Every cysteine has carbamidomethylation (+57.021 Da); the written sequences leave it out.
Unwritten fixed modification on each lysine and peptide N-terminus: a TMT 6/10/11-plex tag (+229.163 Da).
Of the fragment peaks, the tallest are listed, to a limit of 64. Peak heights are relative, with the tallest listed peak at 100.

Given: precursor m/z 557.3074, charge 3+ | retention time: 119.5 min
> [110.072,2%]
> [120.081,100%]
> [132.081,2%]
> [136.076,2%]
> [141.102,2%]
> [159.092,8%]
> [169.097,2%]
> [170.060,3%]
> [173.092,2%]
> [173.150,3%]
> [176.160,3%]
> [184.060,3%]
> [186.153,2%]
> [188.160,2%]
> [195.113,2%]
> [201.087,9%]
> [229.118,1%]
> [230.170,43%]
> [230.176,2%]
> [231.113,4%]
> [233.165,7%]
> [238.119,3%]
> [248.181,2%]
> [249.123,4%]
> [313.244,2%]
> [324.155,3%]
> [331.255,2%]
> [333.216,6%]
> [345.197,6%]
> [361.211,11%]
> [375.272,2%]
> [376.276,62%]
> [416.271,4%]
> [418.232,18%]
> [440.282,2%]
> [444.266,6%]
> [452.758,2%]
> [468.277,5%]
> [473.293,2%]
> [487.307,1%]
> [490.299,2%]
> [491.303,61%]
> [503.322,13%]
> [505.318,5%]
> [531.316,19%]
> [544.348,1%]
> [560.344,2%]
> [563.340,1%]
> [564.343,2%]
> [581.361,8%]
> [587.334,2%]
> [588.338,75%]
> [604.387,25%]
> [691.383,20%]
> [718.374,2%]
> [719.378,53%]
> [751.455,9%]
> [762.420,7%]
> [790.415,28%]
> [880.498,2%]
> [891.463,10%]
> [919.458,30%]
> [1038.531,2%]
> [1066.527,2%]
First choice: MGIGMAEFLDK - 99%
Mods: only the fixed ones
Chemical formula: C69[13C]8H126N14[15N]2O20S2
Error: +1.1 ppm
Bond coverage: 10 of 10
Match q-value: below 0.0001
From protein: Squalene synthase (FDFT1, P37268)
Protein positions: 150-160
Measured neutral mass: 1668.900 Da
Residues the ladder does not order: none
Labelled peaks: 120.081 -> imm(F) | 173.092 -> int(AE-CO) | 201.087 -> int(AE) | 229.118 -> int(LD) | 230.170 -> whole tag | 333.216 -> a1 | 361.211 -> b1 | 376.276 -> y1 | 418.232 -> b2 | 473.293 -> y2-H2O | 491.303 -> y2 | 503.322 -> a3 | 531.316 -> b3 | 560.344 -> a4 | 588.338 -> b4 | 604.387 -> y3 | 691.383 -> a5 | 719.378 -> b5 | 751.455 -> y4 | 762.420 -> a6 | 790.415 -> b6 | 880.498 -> y5 | 891.463 -> a7 | 919.458 -> b7 | 1038.531 -> a8 | 1066.527 -> b8

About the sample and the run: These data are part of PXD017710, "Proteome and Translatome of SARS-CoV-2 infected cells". Taxonomy: Homo sapiens. Proteins were subjected to digestion with trypsin. Instrument: Q Exactive HF (fragmentation by HCD).